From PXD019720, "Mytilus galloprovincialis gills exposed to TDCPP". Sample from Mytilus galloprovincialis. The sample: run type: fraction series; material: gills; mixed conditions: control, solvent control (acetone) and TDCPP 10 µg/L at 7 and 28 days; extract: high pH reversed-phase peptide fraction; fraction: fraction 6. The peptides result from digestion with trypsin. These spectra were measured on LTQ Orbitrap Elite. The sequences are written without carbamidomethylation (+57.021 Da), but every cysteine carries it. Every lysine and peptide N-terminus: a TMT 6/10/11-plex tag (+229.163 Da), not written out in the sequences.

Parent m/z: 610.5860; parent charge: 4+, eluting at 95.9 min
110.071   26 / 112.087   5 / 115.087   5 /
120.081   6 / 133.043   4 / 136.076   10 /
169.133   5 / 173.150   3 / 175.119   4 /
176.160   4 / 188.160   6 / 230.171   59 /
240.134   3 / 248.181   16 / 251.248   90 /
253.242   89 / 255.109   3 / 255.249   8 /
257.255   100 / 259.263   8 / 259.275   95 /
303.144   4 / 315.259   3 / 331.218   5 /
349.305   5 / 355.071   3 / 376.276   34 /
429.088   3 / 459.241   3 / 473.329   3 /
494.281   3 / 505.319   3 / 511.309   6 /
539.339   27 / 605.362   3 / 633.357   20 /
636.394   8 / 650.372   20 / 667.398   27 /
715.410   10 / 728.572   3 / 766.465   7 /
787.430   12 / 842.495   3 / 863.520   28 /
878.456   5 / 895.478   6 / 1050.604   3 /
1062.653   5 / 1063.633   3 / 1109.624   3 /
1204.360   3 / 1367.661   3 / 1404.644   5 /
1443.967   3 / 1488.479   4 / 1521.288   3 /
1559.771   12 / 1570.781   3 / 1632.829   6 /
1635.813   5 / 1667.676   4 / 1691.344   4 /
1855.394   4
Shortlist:
  TYRPGVELCRDPVQYK, near certain
Modifications: only the fixed ones
Chemical formula: C103[13C]8H177N27[15N]2O30S
Theoretical neutral mass: 2438.3146 Da
Precursor error: +0.1 ppm
Share of listed intensity explained: 30%
Cleavages seen: 8 of 15
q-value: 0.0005
Protein match: Tektin (MGAL_10B089700, A0A8B6FPY5)
Residues: 363-378
Protein's organism: Mytilus galloprovincialis
Measured neutral mass: 2438.315 Da
Order not shown by the fragments: P4-D11
Fragment annotation: y1 376.28; y2 539.34; y3 667.40; y4 766.47; y5 863.52; y13²⁺ 895.48; b1 331.22; b2 494.28; b3-NH3 633.36; b5-NH3 787.43; b11-NH3 1559.77; b13-NH3²⁺ 878.46; immonium R-NH3 112.09; immonium C(cam) 133.04; immonium Y 136.08; cleaved tag 230.17